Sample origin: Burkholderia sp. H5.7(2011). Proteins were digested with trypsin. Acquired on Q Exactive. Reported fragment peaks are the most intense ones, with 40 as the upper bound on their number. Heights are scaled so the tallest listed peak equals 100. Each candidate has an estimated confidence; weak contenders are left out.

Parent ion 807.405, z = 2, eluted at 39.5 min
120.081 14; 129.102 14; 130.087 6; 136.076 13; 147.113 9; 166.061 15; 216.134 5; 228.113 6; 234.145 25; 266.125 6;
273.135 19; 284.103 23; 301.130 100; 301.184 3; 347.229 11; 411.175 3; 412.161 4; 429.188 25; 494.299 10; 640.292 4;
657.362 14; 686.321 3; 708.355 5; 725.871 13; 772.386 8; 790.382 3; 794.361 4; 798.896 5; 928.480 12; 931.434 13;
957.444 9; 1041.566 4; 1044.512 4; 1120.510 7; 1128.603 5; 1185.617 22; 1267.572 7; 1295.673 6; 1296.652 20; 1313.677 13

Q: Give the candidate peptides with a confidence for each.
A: YHQGSLGVDYFLSK (confidence 99%)

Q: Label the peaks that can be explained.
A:
- 120.081: imm. F
- 129.102: y1-18
- 130.087: y1-17
- 136.076: imm. Y
- 147.113: y1
- 216.134: y2-18
- 234.145: y2
- 266.125: internal-HQ
- 273.135: a2
- 301.130: b2
- 347.229: y3
- 411.175: b3-18
- 412.161: b3-17
- 429.188: b3
- 494.299: y4
- 657.362: y5
- 686.321: b6
- 725.871: y13^2
- 772.386: y6
- 798.896: p-17^2
- 928.480: y8
- 957.444: b9
- 1041.566: y9
- 1120.510: b10
- 1128.603: y10
- 1185.617: y11
- 1267.572: b11
- 1295.673: y12-18
- 1296.652: y12-17
- 1313.677: y12